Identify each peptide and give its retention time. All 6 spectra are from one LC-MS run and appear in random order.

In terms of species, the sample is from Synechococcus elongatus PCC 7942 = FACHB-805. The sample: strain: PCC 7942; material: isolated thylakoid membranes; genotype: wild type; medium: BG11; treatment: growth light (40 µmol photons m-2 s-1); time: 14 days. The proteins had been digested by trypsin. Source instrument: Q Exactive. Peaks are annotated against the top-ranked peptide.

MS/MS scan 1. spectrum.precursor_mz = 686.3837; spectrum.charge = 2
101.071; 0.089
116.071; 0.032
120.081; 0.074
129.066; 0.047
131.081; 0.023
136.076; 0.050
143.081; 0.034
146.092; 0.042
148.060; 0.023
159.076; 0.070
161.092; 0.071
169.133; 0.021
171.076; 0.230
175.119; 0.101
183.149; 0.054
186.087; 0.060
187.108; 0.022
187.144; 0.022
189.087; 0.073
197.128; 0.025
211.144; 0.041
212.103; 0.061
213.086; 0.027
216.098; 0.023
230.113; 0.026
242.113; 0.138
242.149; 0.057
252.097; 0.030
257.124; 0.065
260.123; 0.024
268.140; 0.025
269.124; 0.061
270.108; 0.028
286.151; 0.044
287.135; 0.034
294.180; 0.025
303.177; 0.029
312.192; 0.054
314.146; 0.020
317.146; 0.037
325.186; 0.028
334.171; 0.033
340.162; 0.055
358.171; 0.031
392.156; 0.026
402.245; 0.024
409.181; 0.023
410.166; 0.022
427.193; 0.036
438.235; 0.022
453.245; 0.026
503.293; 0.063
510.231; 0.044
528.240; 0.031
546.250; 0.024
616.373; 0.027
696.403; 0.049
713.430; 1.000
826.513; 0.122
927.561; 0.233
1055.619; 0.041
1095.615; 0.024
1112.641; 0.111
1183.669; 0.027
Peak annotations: 175.119 is y1, 303.177 is y2, 402.245 is y3, 503.293 is y4, 616.373 is y5, 713.430 is y6, 826.513 is y7, 927.561 is y8, 1055.619 is y9, 1112.641 is y10, 1183.669 is y11, 189.087 is b2, 260.123 is b3, 317.146 is b4, 546.250 is b6, 286.151 is y2-NH3, 696.403 is y6-NH3, 1095.615 is y10-NH3, 171.076 is b2-H2O, 242.113 is b3-H2O, 427.193 is b5-H2O, 528.240 is b6-H2O, 161.092 is a2, 129.066 is int(AG), 131.081 is int(SA-CO), 159.076 is int(SA), 183.149 is int(IP-CO), 186.087 is int(GQ), 211.144 is int(IP), 212.103 is int(QT-H2O), 216.098 is int(SAG), 230.113 is int(QT), 257.124 is int(AGQ), 269.124 is int(GQT-H2O), 287.135 is int(GQT), 294.180 is int(TIP-H2O), 312.192 is int(TIP), 358.171 is int(AGQT), 101.071 is Q immonium
Interpretation: TSAGQTIPITVQR
Estimated confidence: very high
Lower-ranked matches: none found
tR = 38.3 min

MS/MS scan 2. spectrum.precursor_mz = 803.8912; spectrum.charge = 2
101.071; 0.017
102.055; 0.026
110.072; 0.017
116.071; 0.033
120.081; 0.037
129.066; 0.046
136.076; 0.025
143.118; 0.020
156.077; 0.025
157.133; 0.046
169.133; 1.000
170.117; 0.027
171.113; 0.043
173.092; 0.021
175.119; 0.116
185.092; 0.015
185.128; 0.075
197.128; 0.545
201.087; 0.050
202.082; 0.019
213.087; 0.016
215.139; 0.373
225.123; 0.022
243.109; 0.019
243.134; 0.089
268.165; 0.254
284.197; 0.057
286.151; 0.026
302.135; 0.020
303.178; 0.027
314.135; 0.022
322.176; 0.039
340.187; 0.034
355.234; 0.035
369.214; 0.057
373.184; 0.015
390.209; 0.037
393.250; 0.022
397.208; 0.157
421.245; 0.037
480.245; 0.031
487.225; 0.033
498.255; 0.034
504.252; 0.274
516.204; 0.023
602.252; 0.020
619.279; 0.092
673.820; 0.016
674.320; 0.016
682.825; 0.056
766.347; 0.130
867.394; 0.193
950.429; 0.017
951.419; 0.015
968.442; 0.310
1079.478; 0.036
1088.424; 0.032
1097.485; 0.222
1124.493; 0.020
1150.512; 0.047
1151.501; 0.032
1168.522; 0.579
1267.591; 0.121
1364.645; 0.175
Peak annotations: 175.119 is y1, 303.178 is y2, 390.209 is y3, 504.252 is y4, 619.279 is y5, 766.347 is y6, 867.394 is y7, 968.442 is y8, 1097.485 is y9, 1168.522 is y10, 1267.591 is y11, 1364.645 is y12, 682.825 is y12 2+, 243.134 is b2, 340.187 is b3, 286.151 is y2-NH3, 373.184 is y3-NH3, 487.225 is y4-NH3, 602.252 is y5-NH3, 950.429 is y8-H2O, 951.419 is y8-NH3, 1079.478 is y9-H2O, 1150.512 is y10-H2O, 1151.501 is y10-NH3, 673.820 is y12-H2O 2+, 225.123 is b2-H2O, 322.176 is b3-H2O, 421.245 is b4-H2O, 102.055 is a1, 215.139 is a2, 143.118 is int(VA-CO), 169.133 is int(PV-CO), 171.113 is int(VA), 173.092 is int(AE-CO), 197.128 is int(PV), 201.087 is int(AE), 202.082 is int(NS), 268.165 is int(PVA), 302.135 is int(AET), 397.208 is int(PVAE), 498.255 is int(PVAET), 101.071 is Q immonium, 120.081 is F immonium, 674.320 is y12-H2O 2+ iso1
Interpretation: EIPVAETTFDNSQR
Estimated confidence: very high
Lower-ranked matches: none found
tR = 43.5 min

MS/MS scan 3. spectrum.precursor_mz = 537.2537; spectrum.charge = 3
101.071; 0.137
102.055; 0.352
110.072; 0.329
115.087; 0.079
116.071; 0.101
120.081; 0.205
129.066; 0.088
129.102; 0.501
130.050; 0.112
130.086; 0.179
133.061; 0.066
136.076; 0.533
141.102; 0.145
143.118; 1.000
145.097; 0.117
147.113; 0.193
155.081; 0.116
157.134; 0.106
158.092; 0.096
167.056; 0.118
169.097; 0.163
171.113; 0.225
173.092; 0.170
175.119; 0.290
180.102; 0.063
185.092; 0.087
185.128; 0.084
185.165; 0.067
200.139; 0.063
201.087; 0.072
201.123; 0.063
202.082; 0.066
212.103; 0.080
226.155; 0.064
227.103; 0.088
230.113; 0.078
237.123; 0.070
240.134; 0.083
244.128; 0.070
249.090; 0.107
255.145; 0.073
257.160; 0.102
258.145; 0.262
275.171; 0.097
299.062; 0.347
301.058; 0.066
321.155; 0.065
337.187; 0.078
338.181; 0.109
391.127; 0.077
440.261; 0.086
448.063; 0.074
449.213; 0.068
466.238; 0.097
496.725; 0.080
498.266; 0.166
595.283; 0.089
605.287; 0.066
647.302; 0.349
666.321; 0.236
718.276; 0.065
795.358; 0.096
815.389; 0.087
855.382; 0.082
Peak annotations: 175.119 is y1, 338.181 is y2, 466.238 is y3, 595.283 is y4, 666.321 is y5, 795.358 is y6, 226.155 is b2, 647.302 is b5, 815.389 is b7, 158.092 is y1-NH3, 321.155 is y2-NH3, 449.213 is y3-NH3, 337.187 is b3-H2O, 169.097 is b3-H2O 2+, 101.071 is Q immonium, 102.055 is E immonium, 136.076 is Y immonium
Interpretation: KPEYEPAEAEQYR
Estimated confidence: very high
Lower-ranked matches: none found
tR = 31.2 min

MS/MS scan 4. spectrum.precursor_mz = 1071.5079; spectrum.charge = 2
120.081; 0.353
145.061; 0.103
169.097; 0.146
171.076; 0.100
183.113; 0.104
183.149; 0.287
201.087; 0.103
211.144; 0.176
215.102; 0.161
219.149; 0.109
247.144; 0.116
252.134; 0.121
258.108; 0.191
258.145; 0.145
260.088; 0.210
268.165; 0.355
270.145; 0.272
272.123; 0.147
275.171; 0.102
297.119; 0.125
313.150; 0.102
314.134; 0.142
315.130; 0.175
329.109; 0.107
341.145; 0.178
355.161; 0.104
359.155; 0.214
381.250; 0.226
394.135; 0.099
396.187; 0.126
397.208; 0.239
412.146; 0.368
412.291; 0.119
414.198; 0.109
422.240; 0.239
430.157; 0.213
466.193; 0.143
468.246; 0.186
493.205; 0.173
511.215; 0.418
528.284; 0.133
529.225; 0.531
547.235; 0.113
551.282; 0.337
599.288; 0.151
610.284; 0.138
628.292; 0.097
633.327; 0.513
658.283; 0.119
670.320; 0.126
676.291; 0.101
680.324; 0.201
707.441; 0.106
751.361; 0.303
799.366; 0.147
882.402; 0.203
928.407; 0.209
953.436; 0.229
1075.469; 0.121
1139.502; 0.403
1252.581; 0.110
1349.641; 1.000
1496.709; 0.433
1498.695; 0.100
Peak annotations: 275.171 is y2, 422.240 is y3, 551.282 is y4, 680.324 is y5, 751.361 is y6, 882.402 is y7, 953.436 is y8, 1139.502 is y10, 1252.581 is y11, 1349.641 is y12, 1496.709 is y13, 215.102 is b2, 272.123 is b3, 359.155 is b4, 547.235 is b6, 258.145 is y2-NH3, 341.145 is b4-H2O, 529.225 is b6-H2O, 628.292 is b7-H2O, 145.061 is int(GS), 183.149 is int(PI-CO), 201.087 is int(EA), 211.144 is int(PI), 219.149 is int(VF-CO), 247.144 is int(VF), 258.108 is int(GEA), 260.088 is int(DGS), 268.165 is int(PIG), 397.208 is int(PIGE), 468.246 is int(PIGEA), 599.288 is int(PIGEAM), 120.081 is F immonium
Interpretation: VDGSSTVFPIGEAMAEEFQK
Estimated confidence: very high
Lower-ranked matches: none found
tR = 70.1 min

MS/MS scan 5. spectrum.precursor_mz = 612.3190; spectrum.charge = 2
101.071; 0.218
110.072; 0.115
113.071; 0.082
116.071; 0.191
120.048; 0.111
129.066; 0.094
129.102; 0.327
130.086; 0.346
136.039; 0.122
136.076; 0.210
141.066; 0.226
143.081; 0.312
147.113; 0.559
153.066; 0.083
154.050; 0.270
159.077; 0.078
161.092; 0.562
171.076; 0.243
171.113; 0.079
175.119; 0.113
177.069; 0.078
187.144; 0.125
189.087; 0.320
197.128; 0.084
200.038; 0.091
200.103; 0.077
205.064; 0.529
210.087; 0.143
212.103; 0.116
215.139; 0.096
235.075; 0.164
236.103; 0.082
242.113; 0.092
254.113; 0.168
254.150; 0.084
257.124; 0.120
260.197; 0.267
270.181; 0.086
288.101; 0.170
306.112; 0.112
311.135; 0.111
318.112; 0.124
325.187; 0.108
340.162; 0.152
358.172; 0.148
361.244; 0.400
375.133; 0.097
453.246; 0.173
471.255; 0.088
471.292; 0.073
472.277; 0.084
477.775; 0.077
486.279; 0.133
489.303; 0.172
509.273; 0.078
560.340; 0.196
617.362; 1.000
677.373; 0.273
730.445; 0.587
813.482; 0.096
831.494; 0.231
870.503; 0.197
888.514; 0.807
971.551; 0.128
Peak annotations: 147.113 is y1, 260.197 is y2, 361.244 is y3, 489.303 is y4, 560.340 is y5, 617.362 is y6, 730.445 is y7, 831.494 is y8, 888.514 is y9, 189.087 is b2, 129.102 is y1-H2O, 130.086 is y1-NH3, 471.292 is y4-H2O, 472.277 is y4-NH3, 813.482 is y8-H2O, 870.503 is y9-H2O, 971.551 is y10-CH4SO, 509.273 is y10-H2O 2+, 171.076 is b2-H2O, 318.112 is b3-H2O, 375.133 is b4-H2O, 161.092 is a2, 129.066 is int(GA), 141.066 is int(GT-H2O), 159.077 is int(GT), 171.113 is int(LG), 177.069 is int(M[+15.9949]G-CO), 187.144 is int(TL-CO), 197.128 is int(TL-H2O), 200.103 is int(AQ), 205.064 is int(M[+15.9949]G), 215.139 is int(TL), 235.075 is int(SM[+15.9949]), 257.124 is int(GAQ), 288.101 is int(M[+15.9949]GT-H2O), 306.112 is int(M[+15.9949]GT), 358.172 is int(GAQT), 101.071 is Q immonium
Interpretation: TSM[+15.9949]GTLGAQTLK
Estimated confidence: very high
Lower-ranked matches: none found
tR = 29.4 min

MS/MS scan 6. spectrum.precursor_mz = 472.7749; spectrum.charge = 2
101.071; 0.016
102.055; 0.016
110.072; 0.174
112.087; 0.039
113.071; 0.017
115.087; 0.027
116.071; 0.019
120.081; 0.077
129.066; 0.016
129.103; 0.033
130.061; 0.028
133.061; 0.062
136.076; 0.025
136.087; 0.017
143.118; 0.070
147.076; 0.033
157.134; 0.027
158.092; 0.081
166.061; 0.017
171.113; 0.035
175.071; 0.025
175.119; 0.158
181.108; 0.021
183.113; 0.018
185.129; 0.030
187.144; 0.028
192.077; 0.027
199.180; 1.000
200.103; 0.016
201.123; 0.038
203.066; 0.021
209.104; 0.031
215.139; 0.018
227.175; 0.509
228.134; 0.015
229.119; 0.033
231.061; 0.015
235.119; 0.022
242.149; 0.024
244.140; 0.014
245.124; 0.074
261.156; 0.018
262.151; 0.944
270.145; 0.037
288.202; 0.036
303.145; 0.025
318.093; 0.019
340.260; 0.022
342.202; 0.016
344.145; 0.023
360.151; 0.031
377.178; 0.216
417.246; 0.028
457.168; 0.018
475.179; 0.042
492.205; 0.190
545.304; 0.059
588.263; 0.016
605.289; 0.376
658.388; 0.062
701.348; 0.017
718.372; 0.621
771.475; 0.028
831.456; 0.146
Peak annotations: 175.119 is y1, 262.151 is y2, 377.178 is y3, 492.205 is y4, 605.289 is y5, 303.145 is y5 2+, 718.372 is y6, 831.456 is y7, 227.175 is b2, 340.260 is b3, 158.092 is y1-NH3, 244.140 is y2-H2O, 245.124 is y2-NH3, 360.151 is y3-NH3, 475.179 is y4-NH3, 588.263 is y5-NH3, 701.348 is y6-NH3, 199.180 is a2, 175.071 is int(DS-CO), 201.123 is int(ID-CO), 203.066 is int(DS), 229.119 is int(ID), 231.061 is int(DD), 318.093 is int(DDS), 342.202 is int(IID), 344.145 is int(IDD), 112.087 is R-NH3 immonium
Interpretation: ILIIDDSR
Estimated confidence: very high
Lower-ranked matches: none found
tR = 43.5 min